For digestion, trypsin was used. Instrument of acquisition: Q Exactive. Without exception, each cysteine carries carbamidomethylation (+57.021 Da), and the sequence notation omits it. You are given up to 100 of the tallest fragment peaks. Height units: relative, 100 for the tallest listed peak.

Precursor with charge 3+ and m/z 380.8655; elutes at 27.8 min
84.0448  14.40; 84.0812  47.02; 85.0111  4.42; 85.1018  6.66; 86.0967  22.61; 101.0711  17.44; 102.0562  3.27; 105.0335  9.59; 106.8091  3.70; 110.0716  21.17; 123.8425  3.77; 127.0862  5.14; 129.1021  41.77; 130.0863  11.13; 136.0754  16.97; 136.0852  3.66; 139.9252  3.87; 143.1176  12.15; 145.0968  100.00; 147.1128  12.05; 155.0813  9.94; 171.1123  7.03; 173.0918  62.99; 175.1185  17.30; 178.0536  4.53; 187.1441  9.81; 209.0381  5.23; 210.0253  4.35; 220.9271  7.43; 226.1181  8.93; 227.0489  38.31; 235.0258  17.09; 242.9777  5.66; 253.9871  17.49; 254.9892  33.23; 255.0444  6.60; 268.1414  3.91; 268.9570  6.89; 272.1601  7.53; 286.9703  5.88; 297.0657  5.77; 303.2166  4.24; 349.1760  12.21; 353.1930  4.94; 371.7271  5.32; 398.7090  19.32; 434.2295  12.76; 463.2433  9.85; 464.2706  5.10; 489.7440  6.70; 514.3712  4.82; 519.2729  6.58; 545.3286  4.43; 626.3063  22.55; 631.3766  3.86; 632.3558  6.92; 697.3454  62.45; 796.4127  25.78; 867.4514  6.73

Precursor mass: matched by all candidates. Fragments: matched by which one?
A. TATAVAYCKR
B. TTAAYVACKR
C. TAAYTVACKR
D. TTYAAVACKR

Selected: A, TATAVAYCKR. Matched b and y ions per candidate: 11 for A, 7 for B, 4 for C and 3 for D.

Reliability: 99%
Peak assignments:
* 175.1185 = y1 +R
* 303.2166 = y2 +K
* 463.2433 = y3 +C
* 626.3063 = y4 +Y
* 697.3454 = y5 +A
* 349.1760 = y5(2+)
* 796.4127 = y6 +V
* 398.7090 = y6(2+)
* 867.4514 = y7 +A
* 434.2295 = y7(2+)
* 173.0918 = b2 +TA
* 155.0813 = b2-H2O
* 145.0968 = a2
* 143.1176 = internal AV-CO
* 171.1123 = internal AV
* 272.1601 = internal TAV
* 84.0812 = imm. K-NH3
* 136.0754 = imm. Y